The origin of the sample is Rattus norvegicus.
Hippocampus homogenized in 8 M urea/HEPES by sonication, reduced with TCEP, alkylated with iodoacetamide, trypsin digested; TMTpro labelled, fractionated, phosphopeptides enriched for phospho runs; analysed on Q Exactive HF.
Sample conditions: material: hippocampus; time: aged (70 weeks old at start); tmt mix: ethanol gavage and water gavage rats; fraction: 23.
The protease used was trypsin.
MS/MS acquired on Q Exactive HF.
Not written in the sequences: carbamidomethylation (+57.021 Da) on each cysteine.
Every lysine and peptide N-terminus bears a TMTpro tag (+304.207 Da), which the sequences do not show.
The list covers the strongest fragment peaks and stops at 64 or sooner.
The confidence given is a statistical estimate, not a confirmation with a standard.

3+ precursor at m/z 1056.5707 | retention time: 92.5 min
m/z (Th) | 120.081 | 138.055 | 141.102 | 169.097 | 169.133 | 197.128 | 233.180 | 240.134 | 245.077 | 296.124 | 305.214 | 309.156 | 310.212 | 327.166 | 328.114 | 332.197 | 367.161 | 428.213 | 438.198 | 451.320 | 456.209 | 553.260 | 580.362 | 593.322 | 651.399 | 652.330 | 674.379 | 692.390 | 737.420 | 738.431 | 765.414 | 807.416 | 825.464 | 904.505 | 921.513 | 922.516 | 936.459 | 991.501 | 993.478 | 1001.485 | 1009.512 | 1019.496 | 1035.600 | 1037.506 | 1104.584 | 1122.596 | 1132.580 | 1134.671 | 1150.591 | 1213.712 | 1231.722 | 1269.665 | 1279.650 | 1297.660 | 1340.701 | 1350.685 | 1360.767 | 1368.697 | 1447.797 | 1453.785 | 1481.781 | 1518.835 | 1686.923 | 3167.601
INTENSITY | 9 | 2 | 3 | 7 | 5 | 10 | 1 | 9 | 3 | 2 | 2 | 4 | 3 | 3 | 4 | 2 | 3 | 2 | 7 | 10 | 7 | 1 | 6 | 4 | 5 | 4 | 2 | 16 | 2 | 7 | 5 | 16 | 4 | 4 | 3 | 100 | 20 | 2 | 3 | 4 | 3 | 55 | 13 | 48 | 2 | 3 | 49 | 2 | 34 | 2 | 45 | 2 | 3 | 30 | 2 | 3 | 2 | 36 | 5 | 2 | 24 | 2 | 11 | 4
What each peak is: [(451.32, "y1"), (580.36, "y2"), (651.40, "y3"), (738.43, "y4"), (825.46, "y5"), (922.52, "y6"), (1035.60, "y7"), (1134.67, "y8"), (1231.72, "y9"), (1360.77, "y10"), (1447.80, "y11"), (1518.84, "y12"), (1686.92, "y14"), (593.32, "b4"), (692.39, "b5"), (807.42, "b6"), (936.46, "b7"), (1037.51, "b8"), (1150.59, "b9"), (1297.66, "b10"), (1368.70, "b11"), (1481.78, "b12"), (904.51, "y6-H2O"), (1213.71, "y9-H2O"), (674.38, "b5-H2O"), (1019.50, "b8-H2O"), (1132.58, "b9-H2O"), (1279.65, "b10-H2O"), (1350.69, "b11-H2O"), (1009.51, "a8"), (1122.60, "a9"), (1269.67, "a10"), (1340.70, "a11"), (1453.79, "a12"), (141.10, "int(PA-CO)"), (169.10, "int(PA)"), (169.13, "int(PV-CO)"), (197.13, "int(PV)"), (240.13, "int(PAA)"), (245.08, "int(DE)"), (310.21, "int(PVI)"), (327.17, "int(PAAS)"), (332.20, "int(LFA)"), (456.21, "int(PAASE)"), (553.26, "int(PAASEP)"), (120.08, "imm. F"), (305.21, "whole tag")]
Candidates:
  GSGSVDETLFALPAASEPVIPSSAEK (99%)
Molecular formula: C128[13C]14H229N29[15N]4O47 | Intensity explained: 92% | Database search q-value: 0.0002 | Protein match: Reticulon-4 (Rtn4, Q9JK11) | Position in protein: 168-193 | Organism: Rattus norvegicus | Observed mass: 3166.690 Da | Order not shown by the fragments: G1-S4, P13-A14